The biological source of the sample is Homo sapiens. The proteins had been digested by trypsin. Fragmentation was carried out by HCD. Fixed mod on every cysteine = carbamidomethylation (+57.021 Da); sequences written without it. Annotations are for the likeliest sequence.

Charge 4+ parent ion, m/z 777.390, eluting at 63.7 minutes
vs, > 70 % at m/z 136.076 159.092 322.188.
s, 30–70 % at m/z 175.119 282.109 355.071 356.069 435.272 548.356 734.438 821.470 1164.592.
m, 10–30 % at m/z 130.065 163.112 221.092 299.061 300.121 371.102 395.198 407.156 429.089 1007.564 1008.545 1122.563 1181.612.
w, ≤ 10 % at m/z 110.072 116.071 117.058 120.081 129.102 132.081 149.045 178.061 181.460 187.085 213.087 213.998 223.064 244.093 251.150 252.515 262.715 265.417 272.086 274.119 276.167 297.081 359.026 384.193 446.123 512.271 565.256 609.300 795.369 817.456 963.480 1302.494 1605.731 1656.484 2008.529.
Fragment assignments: 175.119 -> y1 +R; 322.188 -> y2 +F; 435.272 -> y3 +L; 548.356 -> y4 +L; 734.438 -> y5 +W; 821.470 -> y6 +S; 1122.563 -> y8 +DW; 1181.612 -> b11; 1164.592 -> b11-NH3; 213.087 -> int PD; 221.092 -> int YG; 244.093 -> int GAD; 274.119 -> int WS; 282.109 -> int PDS-H2O; 300.121 -> int PDS; 407.156 -> int YGAD; 512.271 -> int PDSLV; 110.072 -> imm. H; 120.081 -> imm. F; 136.076 -> imm. Y; 159.092 -> imm. W
Best candidate: QEATVLTSHTLPDSLVYGADWSWLLFR selected as M+1 (0.85); Q(+0.98)EATVLTSHTLPDSLVYGADWSWLLFR (0.05)
Theoretical neutral mass: 3104.5607 Da
Explained intensity: 63%
Protein match: Diphthine methyltransferase (DPH7, Q9BTV6)
Residues: 320-346
Residues the ladder does not order: Q1-L11, P12-A19, D20-W21